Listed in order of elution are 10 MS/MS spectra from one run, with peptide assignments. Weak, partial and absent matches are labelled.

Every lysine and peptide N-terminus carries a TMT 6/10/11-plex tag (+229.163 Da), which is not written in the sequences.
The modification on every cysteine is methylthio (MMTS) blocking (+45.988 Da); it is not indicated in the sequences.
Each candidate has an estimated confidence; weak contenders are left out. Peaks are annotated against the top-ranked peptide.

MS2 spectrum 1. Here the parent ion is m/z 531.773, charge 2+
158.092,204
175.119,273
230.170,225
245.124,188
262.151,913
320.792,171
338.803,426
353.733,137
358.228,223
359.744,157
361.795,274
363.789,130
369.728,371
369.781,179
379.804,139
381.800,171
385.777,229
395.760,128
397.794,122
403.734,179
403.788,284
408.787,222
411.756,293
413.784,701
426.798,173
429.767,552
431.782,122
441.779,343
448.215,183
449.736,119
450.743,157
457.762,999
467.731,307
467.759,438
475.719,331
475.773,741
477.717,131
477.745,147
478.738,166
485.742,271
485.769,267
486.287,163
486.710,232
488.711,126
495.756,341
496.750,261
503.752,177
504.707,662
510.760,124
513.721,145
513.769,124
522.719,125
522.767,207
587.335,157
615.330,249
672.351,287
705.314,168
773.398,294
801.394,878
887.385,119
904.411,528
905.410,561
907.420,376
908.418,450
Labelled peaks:
158.092	y1-NH3
175.119	y1
230.170	tag ion
245.124	y2-NH3
262.151	y2
358.228	b1
448.215	y4
486.287	b2
522.767	precursor-H2O++
587.335	a3
615.330	b3
672.351	b4
705.314	y6
773.398	a5
801.394	b5
Sequence: QQEGESR
Match probability: 75%
Neutral mass: 1061.531 Da

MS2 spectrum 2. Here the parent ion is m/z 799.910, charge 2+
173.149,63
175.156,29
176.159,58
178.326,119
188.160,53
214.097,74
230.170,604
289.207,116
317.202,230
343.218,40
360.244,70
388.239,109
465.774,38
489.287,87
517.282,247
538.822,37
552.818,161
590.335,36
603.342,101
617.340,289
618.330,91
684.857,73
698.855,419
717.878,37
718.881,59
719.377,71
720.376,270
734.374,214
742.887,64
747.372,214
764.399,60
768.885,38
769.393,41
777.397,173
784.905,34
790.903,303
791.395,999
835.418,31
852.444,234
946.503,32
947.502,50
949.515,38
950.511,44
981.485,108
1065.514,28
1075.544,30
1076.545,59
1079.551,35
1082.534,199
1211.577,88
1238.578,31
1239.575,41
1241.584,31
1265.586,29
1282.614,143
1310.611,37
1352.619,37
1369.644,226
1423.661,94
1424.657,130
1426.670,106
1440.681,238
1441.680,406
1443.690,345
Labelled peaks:
230.170	tag ion
388.239	y3
517.282	y4
618.330	y5
719.377	y6
790.903	precursor-H2O++
791.395	precursor-NH3++
981.485	b6
1065.514	b7-NH3
1082.534	b7
1211.577	b8
1241.584	y10
Sequence: QLES[+79.9663]ITTERGR
Match probability: 40%
Neutral mass: 1597.805 Da

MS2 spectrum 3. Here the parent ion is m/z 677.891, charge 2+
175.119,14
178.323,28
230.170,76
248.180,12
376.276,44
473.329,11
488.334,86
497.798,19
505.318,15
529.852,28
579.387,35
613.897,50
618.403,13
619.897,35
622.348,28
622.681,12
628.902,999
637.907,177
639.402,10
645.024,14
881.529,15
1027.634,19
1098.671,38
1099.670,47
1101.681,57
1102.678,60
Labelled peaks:
230.170	tag ion
376.276	y1
Sequence: ADPPGQPSK
Match probability: 45%
Neutral mass: 1353.767 Da

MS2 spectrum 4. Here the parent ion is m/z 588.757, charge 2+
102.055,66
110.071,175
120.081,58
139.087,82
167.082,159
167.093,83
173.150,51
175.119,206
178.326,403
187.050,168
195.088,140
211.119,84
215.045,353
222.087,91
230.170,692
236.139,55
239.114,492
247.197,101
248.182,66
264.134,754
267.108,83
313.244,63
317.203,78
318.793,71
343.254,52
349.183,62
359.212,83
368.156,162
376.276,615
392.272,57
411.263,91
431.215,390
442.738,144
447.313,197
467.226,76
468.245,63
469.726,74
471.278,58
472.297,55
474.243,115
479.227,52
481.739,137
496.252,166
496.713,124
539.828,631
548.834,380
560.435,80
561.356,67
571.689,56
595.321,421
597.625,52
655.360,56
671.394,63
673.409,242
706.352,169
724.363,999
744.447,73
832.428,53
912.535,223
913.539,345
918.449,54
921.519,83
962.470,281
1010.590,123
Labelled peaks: no ion series assigned
Sequence: no reliable match
Neutral mass: 1175.499 Da

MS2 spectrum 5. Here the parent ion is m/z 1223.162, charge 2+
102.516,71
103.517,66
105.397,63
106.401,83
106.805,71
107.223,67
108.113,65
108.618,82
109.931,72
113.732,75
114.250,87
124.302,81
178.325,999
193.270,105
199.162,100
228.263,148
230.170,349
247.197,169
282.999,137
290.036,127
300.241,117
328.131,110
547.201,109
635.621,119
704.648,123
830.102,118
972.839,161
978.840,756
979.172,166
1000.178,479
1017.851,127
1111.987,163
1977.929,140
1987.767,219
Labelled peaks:
230.170	tag ion
547.201	y3
Sequence: EKPQKY[+79.9663]KEY[+79.9663]R
Match probability: 50%
Neutral mass: 2444.309 Da

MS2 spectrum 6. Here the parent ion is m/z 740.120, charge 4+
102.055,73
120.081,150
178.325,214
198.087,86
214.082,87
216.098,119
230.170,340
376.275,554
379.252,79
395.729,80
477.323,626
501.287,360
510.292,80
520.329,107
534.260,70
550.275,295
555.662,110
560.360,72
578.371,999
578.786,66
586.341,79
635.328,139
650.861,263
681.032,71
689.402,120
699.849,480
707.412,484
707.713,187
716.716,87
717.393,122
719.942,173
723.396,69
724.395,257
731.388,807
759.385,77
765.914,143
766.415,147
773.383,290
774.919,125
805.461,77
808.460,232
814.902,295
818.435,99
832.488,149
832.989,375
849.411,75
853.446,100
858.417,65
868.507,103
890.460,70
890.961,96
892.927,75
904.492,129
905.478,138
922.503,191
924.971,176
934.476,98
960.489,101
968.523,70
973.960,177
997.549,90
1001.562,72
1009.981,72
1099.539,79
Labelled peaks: no ion series assigned
Sequence: no reliable match
Neutral mass: 2956.451 Da

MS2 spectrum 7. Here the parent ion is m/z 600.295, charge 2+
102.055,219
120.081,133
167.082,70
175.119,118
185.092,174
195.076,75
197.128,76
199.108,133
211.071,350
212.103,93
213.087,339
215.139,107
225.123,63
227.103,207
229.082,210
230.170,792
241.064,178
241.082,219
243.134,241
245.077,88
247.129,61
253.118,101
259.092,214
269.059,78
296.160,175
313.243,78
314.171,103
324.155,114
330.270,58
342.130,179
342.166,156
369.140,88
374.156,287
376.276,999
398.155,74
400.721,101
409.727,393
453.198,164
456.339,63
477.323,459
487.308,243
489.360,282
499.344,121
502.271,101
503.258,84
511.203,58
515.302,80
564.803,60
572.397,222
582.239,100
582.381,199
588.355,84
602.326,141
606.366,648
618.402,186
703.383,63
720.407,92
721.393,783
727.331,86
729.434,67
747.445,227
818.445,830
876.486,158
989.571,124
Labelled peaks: no ion series assigned
Sequence: no peptide assigned
Neutral mass: 1198.575 Da

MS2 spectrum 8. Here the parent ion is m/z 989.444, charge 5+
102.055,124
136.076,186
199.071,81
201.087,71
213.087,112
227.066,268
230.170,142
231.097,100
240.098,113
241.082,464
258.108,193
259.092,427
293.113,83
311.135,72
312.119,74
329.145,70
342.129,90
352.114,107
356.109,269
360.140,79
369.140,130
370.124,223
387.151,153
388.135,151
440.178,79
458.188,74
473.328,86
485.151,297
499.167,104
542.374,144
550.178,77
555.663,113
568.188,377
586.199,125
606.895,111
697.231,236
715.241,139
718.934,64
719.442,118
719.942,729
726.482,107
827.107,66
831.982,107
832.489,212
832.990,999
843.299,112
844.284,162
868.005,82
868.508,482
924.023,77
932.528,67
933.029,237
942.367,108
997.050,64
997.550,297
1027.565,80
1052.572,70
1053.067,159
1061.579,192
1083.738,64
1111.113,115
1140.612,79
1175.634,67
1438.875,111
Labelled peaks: no ion series assigned
Sequence: unidentified
Neutral mass: 4942.184 Da

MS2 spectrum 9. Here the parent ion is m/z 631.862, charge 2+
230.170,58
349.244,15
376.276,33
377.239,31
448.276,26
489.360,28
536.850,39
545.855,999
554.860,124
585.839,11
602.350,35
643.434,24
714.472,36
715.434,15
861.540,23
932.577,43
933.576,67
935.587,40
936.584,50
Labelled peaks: no ion series assigned
Sequence: no reliable match
Neutral mass: 1261.709 Da

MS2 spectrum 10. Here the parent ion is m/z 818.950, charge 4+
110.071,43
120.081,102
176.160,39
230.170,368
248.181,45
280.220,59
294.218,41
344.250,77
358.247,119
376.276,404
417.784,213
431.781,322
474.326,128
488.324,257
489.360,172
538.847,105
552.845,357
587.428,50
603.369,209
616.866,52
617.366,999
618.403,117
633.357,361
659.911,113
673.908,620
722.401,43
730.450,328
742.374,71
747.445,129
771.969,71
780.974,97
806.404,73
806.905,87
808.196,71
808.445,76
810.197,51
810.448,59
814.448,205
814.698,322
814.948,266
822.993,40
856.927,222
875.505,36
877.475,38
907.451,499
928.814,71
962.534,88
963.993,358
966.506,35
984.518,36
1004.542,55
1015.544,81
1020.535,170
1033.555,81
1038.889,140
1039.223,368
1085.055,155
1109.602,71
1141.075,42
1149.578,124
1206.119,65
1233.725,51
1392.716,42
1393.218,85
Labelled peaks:
230.170	tag ion
294.218	b1++
358.247	b2++
376.276	y1
489.360	y2
587.428	b1
618.403	y3
814.448	precursor-H2O++++
814.698	precursor-NH3++++
814.948	precursor-NH3++++ 13C
928.814	b18+++
966.506	b19+++
1149.578	b16++
1392.716	b18++
1393.218	b18++ 13C
Sequence: KQGCQLLQVS[+79.9663]DPISESKELK
Match probability: 20%
Competing matches: KQGCQLLQVSDPISES[+79.9663]KELK, 5%; KQGCQLLQVSDPIS[+79.9663]ESKELK, 5%
These differ only in where the modification sits.
Neutral mass: 3271.771 Da

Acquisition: The sample was sourced from Mus musculus. Conditions of this sample: strain: C57BL/6J; material: quadriceps muscle; extract: TiO2 phosphopeptide enrichment (acetyl-lysine flow-through); sex: male; mixed groups: young, aged, aged + Corylin, pooled reference. For digestion, trypsin was used. Spectra from Orbitrap Fusion Lumos.